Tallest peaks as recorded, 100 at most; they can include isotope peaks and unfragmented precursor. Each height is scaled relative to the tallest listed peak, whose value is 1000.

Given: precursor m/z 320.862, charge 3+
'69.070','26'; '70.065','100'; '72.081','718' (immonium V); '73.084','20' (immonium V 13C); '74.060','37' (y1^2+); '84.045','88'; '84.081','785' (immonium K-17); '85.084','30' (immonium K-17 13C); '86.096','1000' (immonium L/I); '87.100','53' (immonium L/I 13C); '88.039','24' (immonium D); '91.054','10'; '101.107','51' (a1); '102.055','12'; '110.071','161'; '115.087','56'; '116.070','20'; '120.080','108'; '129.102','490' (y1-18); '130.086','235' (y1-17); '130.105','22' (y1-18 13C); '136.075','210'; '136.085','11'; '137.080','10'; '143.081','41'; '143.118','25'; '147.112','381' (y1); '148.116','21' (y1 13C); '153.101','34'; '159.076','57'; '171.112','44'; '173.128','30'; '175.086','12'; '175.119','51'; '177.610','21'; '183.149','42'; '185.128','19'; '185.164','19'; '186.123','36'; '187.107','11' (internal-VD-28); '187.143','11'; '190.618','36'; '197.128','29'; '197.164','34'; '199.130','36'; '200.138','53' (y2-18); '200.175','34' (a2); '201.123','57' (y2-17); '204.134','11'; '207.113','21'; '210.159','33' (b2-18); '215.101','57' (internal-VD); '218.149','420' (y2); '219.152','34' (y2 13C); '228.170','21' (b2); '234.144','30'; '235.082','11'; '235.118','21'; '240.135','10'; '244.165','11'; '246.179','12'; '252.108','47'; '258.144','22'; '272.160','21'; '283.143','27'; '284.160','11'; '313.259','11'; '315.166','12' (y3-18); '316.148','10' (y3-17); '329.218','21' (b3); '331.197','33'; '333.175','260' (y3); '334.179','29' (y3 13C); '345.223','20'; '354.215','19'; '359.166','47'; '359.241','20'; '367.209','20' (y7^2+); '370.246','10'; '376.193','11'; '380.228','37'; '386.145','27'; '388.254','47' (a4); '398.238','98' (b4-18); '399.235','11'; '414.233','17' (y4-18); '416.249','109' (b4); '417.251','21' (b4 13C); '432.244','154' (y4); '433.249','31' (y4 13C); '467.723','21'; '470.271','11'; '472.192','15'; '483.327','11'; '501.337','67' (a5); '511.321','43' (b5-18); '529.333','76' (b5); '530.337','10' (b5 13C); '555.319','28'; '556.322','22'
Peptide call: KVTSLVDAK
Certainty: very high, 99%
Taxon: Mytilus edulis
Measured neutral mass: 959.564 Da
Stretches of unproven order: K1-V2

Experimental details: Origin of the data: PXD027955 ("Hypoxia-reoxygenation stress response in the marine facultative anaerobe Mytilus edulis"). Taxon: Mytilus edulis. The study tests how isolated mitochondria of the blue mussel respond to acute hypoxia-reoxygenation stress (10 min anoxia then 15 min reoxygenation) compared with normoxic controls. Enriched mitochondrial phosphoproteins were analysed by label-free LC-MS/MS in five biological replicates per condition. The sample: material: digestive gland mitochondria; extract: phosphoprotein enrichment; treatment: normoxic control. The enzyme used for digestion was trypsin. The measurements were made on Q Exactive.